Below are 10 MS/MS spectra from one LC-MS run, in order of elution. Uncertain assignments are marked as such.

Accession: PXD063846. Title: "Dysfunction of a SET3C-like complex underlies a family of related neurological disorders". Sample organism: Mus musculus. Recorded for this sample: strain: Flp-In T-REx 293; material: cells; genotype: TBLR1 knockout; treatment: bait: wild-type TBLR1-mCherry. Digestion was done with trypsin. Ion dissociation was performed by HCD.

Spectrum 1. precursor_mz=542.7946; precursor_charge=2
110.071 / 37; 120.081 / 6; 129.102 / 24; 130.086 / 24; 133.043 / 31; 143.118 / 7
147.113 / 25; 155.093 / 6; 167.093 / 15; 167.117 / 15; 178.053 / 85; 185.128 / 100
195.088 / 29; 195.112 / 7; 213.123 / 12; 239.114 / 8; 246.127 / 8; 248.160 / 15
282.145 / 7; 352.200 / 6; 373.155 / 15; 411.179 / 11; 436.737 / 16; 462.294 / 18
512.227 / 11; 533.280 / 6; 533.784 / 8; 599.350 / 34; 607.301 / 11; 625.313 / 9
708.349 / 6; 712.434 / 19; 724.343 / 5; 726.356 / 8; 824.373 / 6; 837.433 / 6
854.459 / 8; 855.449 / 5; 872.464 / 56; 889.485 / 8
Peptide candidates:
- [+42.0106]-GIC[+57.0215]IHTLTK (80%)
Observed mass: 1083.575 Da
Peak identities: a2 at 185.128, y7 at 872.464, H immonium at 110.071, y5 at 599.350, C(cam) immonium at 133.043, y1 at 147.113, y1-18 at 129.102, y1-17 at 130.086, y6 at 712.434, y4 at 462.294, y7^2 at 436.737, b3 at 373.155, y2 at 248.160, b2 at 213.123, internal-C[+57.0215]IHT at 512.227, internal-C[+57.0215]IH at 411.179, p-18^2 at 533.784, internal-HT at 239.114, y7-18 at 854.459, b2-18 at 195.112, internal-IHT at 352.200, b7 at 837.433, b6 at 724.343

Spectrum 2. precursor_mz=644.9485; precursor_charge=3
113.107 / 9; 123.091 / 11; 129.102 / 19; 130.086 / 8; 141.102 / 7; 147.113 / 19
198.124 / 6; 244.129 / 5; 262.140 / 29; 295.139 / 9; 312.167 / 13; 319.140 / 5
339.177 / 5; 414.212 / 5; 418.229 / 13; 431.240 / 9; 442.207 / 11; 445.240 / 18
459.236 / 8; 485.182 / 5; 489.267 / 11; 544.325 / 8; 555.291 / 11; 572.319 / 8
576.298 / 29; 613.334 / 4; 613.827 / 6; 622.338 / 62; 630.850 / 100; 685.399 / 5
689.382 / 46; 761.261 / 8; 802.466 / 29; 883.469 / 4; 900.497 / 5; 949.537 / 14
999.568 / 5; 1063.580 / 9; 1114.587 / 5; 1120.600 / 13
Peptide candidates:
- HTDMM[+15.9949]EVDGDVEIPSNK (85%)
- HTDM[+15.9949]MEVDGDVEIPSNK (5%)
Positional isomers that this scan does not fully resolve.
Mods: oxidation on M5 | Observed mass: 1931.824 Da
Peak identities (best match): y1 at 147.113, y1-18 at 129.102, y4 at 445.240, y1-17 at 130.086, b6 at 761.261, y2-17 at 244.129, b4 at 485.182, y8-18 at 883.469

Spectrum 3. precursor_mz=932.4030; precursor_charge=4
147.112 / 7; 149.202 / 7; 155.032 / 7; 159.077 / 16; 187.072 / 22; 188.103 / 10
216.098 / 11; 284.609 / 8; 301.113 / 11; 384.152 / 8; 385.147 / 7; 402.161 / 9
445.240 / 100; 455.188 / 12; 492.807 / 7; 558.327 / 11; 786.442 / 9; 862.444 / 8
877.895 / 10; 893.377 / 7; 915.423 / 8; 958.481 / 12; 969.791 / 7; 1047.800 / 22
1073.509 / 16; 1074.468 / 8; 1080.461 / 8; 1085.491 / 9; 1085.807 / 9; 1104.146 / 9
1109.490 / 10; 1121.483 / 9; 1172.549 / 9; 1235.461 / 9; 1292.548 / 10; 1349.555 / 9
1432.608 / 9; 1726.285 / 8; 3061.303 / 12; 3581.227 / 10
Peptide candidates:
- GENTANGEENGAHTIANNHTDMM[+15.9949]EVDGDVEIPSNK (45%)
- GENTANGEENGAHTIANNHTDM[+15.9949]MEVDGDVEIPSNK (40%)
Positional isomers that this scan does not fully resolve.
Observed mass: 3725.583 Da
Peak identities (best match): y4 at 445.240, b2 at 187.072, y10 at 1073.509, a2 at 159.077, y9 at 958.481, b5-18 at 455.188, b3 at 301.113, y5 at 558.327, internal-NT at 216.098, internal-NT-28 at 188.103, y7 at 786.442, b4 at 402.161, y30^3 at 1085.491, b4-18 at 384.152, b21^2 at 1074.468, y1 at 147.112

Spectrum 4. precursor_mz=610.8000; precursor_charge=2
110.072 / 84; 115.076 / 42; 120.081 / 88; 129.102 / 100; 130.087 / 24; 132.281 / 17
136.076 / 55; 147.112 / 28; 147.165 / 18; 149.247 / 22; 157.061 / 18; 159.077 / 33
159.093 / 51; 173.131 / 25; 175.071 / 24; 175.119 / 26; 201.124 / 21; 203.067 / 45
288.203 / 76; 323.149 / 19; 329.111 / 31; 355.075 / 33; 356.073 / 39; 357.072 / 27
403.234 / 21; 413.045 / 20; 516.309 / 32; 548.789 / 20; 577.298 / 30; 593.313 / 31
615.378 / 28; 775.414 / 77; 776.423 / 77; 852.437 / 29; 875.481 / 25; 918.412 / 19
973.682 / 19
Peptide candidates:
- SDGSVC[+57.0215]VLDLR (99%)
Mods: carbamidomethylation on C6 | Observed mass: 1219.585 Da
Peak identities: y6 M+1 at 776.423, y6 at 775.414, y2 at 288.203, b2 at 203.067, y4 at 516.309, b4-18 at 329.111, y5 at 615.378, y1 at 175.119, a2 at 175.071, y3 at 403.234

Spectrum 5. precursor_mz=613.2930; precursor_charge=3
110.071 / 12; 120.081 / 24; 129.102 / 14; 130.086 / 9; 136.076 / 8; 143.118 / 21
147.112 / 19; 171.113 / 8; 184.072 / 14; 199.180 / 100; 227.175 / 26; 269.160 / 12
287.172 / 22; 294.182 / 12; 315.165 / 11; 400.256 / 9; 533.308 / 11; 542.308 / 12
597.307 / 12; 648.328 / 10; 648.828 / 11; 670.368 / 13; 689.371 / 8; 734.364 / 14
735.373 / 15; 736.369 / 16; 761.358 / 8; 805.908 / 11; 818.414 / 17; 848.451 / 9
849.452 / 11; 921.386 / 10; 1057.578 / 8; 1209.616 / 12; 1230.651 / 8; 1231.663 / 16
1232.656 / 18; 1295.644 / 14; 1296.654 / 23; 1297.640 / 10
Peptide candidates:
- RGTGGIFEVC[+57.0215]WNAAGDK (90%)
Mods: carbamidomethylation on C10 | Observed mass: 1836.857 Da
Peak identities: F immonium at 120.081, y1 at 147.112, b8 at 818.414, y1-18 at 129.102, b6 at 542.308, y8 at 921.386, y1-17 at 130.086, y7 at 761.358, b7 at 689.371

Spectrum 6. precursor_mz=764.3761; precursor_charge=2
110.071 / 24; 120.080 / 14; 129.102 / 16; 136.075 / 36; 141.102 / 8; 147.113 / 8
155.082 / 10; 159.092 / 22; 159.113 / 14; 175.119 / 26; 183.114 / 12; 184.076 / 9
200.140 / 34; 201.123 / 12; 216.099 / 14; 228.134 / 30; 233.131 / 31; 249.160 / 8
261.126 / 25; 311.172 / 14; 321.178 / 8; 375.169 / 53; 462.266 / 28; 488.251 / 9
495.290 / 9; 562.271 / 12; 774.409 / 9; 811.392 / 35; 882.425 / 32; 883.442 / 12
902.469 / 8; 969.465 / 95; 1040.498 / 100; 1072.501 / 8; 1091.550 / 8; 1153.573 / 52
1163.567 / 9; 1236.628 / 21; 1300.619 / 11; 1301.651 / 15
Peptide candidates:
- NLM[+15.9949]LASASFDSTVR (50%)
- NIM[+15.9949]LASASFDSTVR (50%)
The I/L forms fit the peaks equally well.
Observed mass: 1526.738 Da
Peak identities (best match): y10 at 1040.498, y9 at 969.465, b3 at 375.169, y11 at 1153.573, y7 at 811.392, a2 at 200.140, y8 at 882.425, internal-LM[+15.9949]-28 at 233.131, b2 at 228.134, y4 at 462.266, y1 at 175.119, internal-LM[+15.9949] at 261.126, F immonium at 120.080, b3-64 at 311.172, internal-TV-18 at 183.114, internal-TV at 201.123, y12 at 1300.619, b5-64 at 495.290, b4 at 488.251

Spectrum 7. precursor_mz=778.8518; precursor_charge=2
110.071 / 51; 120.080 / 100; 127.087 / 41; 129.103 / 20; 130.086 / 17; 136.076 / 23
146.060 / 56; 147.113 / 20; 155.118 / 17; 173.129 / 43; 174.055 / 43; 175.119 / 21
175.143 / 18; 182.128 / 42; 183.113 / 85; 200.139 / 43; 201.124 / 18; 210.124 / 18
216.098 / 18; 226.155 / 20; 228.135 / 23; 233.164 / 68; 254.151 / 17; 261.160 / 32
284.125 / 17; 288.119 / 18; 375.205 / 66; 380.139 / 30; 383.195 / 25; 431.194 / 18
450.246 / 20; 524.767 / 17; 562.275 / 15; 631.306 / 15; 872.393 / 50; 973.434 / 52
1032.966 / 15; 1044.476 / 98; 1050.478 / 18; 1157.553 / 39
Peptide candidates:
- FINMNGLM[+15.9949]EDPMK as its M+1 isotope (40%)
- FINM[+15.9949]NGLMEDPMK as its M+1 isotope (20%)
Positional isomers that this scan does not fully resolve.
Observed mass: 1555.689 Da (M+1 peak)
Peak identities (best match): F immonium at 120.080, a2 at 233.164, b3 at 375.205, b2 at 261.160, y1 at 147.113, y1-18 at 129.103, y9 at 1050.478, y7-18^2 at 431.194, y1-17 at 130.086

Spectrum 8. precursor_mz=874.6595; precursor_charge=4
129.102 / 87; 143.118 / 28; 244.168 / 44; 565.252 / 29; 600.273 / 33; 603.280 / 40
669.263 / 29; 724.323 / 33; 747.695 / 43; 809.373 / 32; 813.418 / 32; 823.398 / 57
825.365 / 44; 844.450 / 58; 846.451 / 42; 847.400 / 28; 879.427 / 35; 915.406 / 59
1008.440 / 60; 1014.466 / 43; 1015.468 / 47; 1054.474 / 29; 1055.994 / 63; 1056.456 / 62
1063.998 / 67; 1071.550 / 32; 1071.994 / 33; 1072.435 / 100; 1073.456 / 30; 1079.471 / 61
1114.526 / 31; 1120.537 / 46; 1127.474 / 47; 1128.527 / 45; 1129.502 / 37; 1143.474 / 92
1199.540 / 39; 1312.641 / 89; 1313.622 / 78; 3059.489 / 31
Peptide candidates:
- TFQGHTNEVNAIKW[+15.9949]DPTGNLLASC[+57.0215]SDDM[+15.9949]TLK (35%)
Observed mass: 3494.609 Da
Peak identities: y9 at 1072.435, y10 at 1143.474, b12 at 1312.641, y1-18 at 129.102, b19^2 at 1063.998, b29^3 at 1079.471, b8 at 915.406, b9 M+1 at 1015.468, b20^2 at 1120.537, b10 at 1128.527, y7 at 825.365, b9 at 1014.466, b11 at 1199.540, b15^2 at 879.427, b11^2 at 600.273

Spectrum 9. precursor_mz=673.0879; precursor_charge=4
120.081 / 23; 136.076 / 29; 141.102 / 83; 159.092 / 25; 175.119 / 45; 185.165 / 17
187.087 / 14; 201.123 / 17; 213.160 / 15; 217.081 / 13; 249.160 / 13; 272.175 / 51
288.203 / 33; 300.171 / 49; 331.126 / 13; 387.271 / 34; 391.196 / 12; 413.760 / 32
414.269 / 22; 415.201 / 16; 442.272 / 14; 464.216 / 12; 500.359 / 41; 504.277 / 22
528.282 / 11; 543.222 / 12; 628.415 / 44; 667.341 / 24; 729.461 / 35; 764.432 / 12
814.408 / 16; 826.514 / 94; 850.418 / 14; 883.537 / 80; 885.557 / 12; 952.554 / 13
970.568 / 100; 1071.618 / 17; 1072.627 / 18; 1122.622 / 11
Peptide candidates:
- VLYIDIDIHHGDGVQEAFYLTDR (90%)
Mods: none | Observed mass: 2688.322 Da
Peak identities: y1 at 175.119, Y immonium at 136.076, y5 at 667.341, F immonium at 120.081, y4 at 504.277, a2 at 185.165, y6 at 814.408, b2 at 213.160, y3 at 391.196

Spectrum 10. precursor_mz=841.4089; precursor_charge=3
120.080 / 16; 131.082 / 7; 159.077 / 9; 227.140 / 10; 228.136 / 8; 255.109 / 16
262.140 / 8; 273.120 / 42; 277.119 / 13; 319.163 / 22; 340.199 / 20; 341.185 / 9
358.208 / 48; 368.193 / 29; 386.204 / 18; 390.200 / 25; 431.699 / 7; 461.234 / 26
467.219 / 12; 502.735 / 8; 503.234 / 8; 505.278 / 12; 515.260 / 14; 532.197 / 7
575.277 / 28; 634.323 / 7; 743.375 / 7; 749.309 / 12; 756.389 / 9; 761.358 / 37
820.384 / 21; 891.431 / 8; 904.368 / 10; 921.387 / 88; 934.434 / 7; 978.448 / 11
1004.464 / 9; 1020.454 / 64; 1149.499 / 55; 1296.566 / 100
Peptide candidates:
- [+42.0106]-YNTAADALAALVDAAASAPQM[+15.9949]DVSK (25%)
Observed mass: 2521.205 Da
Peak identities: y7 at 820.384, b7 at 749.309, y9 at 978.448, y7-64 at 756.389, b10 at 1004.464